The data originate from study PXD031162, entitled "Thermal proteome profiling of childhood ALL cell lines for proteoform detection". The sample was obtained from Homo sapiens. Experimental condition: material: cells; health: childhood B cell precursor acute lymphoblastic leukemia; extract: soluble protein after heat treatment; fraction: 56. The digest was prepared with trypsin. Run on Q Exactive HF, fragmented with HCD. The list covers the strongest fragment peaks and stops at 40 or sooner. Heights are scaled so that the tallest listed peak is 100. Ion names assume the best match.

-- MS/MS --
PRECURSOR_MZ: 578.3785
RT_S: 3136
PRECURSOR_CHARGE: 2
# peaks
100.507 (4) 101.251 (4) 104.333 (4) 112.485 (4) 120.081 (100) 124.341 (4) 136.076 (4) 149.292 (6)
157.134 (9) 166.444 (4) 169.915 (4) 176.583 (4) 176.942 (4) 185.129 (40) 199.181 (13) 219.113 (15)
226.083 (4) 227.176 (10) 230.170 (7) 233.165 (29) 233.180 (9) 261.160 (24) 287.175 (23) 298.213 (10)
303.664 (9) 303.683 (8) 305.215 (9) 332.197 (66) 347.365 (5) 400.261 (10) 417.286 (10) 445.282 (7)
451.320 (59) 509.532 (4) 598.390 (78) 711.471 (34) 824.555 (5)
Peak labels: y1 at 451.320, y2 at 598.390, y3 at 711.471, y4 at 824.555, b2 at 185.129, b3 at 332.197, b4 at 445.282, a2 at 157.134, a4 at 417.286, internal LL-CO at 199.181, internal AF at 219.113, internal LL at 227.176, internal FL-CO at 233.165, internal FL at 261.160, F immonium at 120.081, cleaved tag at 305.215
ID: LAFLLFK[TMTpro]
Estimated probability: 0.98
Could also be: n/a
Mods: a TMTpro tag on K7
Theoretical neutral mass: 1154.7388 Da
Matched intensity: 79%
Bond coverage: 5 of 6
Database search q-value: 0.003
From protein: Large ribosomal subunit protein mL38 (MRPL38, Q96DV4)
Protein positions: 268-274